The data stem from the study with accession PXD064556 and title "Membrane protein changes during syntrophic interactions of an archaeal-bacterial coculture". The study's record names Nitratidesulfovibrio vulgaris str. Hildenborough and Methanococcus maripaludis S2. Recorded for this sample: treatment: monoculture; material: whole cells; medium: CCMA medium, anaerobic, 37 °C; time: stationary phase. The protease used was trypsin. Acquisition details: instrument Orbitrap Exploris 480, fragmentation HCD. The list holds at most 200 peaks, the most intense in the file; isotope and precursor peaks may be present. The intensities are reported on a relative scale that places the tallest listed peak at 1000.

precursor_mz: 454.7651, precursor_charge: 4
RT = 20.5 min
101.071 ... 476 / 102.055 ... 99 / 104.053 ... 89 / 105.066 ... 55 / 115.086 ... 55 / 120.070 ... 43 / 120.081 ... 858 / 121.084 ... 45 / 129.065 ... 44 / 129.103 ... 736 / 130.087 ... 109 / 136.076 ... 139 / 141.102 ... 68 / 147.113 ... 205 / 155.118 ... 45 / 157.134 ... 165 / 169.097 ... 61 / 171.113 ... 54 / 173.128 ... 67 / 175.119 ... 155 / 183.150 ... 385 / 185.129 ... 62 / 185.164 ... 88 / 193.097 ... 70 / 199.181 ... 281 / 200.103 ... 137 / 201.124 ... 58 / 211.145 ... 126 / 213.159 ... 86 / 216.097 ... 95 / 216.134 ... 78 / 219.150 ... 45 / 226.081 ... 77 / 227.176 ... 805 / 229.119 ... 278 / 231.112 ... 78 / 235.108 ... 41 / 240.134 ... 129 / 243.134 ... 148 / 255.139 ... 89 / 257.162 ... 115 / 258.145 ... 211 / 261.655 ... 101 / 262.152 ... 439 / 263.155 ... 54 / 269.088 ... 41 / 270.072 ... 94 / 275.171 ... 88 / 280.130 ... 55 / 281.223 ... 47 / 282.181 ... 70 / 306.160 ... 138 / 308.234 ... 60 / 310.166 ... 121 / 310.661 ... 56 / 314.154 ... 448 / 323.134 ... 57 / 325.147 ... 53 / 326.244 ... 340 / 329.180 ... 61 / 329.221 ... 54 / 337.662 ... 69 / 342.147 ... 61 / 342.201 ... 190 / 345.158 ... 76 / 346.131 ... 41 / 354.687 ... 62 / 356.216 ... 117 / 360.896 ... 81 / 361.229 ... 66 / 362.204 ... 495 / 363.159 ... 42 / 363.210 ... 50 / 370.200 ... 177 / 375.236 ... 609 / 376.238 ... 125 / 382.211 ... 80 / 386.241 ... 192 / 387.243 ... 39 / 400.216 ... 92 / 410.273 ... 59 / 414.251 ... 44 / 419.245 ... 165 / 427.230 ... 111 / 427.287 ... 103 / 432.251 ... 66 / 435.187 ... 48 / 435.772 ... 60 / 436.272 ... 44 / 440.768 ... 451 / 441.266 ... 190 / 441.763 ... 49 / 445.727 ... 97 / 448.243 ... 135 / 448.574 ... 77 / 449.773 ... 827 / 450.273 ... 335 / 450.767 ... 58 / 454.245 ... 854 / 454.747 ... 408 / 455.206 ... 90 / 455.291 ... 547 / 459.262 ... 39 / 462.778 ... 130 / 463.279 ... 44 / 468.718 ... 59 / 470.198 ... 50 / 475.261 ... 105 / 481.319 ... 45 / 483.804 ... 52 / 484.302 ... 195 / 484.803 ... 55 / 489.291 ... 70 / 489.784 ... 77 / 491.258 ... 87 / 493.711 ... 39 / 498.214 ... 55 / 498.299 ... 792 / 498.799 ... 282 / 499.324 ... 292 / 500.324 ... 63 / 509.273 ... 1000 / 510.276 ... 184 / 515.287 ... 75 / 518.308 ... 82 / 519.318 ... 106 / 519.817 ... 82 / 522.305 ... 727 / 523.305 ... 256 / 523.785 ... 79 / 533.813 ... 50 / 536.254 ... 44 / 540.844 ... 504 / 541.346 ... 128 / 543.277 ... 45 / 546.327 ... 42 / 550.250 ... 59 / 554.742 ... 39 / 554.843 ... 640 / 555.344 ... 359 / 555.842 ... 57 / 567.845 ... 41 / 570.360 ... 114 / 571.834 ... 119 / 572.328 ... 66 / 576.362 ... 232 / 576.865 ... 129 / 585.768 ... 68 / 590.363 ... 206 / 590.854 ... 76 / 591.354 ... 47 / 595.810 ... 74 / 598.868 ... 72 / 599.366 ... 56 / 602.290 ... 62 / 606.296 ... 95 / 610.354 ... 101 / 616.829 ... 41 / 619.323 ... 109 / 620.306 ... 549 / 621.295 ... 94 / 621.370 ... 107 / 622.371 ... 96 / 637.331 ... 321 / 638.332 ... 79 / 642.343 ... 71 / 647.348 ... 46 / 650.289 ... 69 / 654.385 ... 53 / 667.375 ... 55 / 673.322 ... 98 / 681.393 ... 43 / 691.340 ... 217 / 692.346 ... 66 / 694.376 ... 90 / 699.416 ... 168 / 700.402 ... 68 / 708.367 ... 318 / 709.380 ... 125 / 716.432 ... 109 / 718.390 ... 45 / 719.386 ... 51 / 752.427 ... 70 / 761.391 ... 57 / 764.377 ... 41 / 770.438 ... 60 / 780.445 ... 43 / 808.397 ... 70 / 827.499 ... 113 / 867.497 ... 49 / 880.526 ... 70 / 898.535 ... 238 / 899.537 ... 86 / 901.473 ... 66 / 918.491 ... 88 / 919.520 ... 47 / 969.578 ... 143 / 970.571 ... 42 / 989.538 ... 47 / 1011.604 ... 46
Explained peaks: y1 (147.113), y2 (275.171), y3 (362.204), y4 (509.273), y4^2 (255.139), y5 (637.331), y6 (708.367), y6^2 (354.687), y9 (989.538), b2 (216.134), b3 (329.221), b4 (386.241), b5 (499.324), b6 (570.360), b8 (827.499), b8^2 (414.251), b9 (898.535), b9^2 (449.773), b10^2 (498.299), b11^2 (554.843), b12^2 (590.363), b13^2 (654.385), y1-18 (129.103), y1-17 (130.087), y2-18 (257.162), y2-17 (258.145), y4-18 (491.258), y5-18 (619.323), y5-17 (620.306), y5-18^2 (310.166), y5-17^2 (310.661), y6-17 (691.340), y8-17 (901.473), b5-18 (481.319), b7-18 (681.393), b9-18 (880.526), b9-18^2 (440.768), b10-18^2 (489.291), b10-17^2 (489.784), b11-17^2 (546.327), internal AP-28 (141.102), internal LA-28 (157.134), internal AP (169.097), internal IG (171.113), internal SI-28 (173.128), internal PI-28 (183.150), internal LA (185.129), internal AQ (200.103), internal SI (201.124), internal PI (211.145), internal SQ (216.097), internal FS (235.108), internal API (282.181), internal AEK (329.180), internal AEKA (400.216), internal KAPI (410.273), immonium Q (101.071), immonium E (102.055), immonium F (120.081), immonium F 13C (121.084), y3 13C (363.210), b4 13C (387.243), b9-18^2 13C (441.266), b9-18^2 13C2 (441.763), b9^2 13C (450.273), b10^2 13C (498.799), b5 13C (500.324), y4 13C (510.276), b11^2 13C (555.344), b11^2 13C2 (555.842), y5 13C (638.332), y6-17 13C (692.346), b9 13C (899.537)
Best hit: KSIGLAEKAPIAQFSQK, 99%
Chemical formula: C82H138N22O24 | Calculated mass: 1815.0254 Da | Matched intensity: 48% | Cleavages seen: 14 of 16 | Source protein: H(2)/formate:CoB-CoM heterodisulfide,ferredoxin reductase subunit C2 (hdrC2, Q6LYD7) | Taxon: Methanococcus maripaludis